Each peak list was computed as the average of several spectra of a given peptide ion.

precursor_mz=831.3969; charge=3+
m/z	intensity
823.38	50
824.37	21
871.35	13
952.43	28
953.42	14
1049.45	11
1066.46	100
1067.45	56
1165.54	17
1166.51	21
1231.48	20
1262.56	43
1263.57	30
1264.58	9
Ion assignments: 823.38 is y7 | 952.43 is y8 | 1066.46 is y9 | 1165.54 is y10 | 1262.56 is y11 | 871.35 is b7 | 1049.45 is y9-NH3 | 824.37 is y7 13C | 953.42 is y8 13C | 1067.45 is y9 13C | 1263.57 is y11 13C
Interpretation: FKDGYM[Oxidation]ISSGQPVNEYIDSAVR [0.90]
Formula: C109H166N28O37S | Calculated mass: 2491.1689 Da | Intensity explained: 88% | Bonds covered: 6 of 21

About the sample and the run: The sample derives from Zea mays. Tandem mass spectra were obtained by HCD. MS2 resolution: low (0.5 m/z tolerance).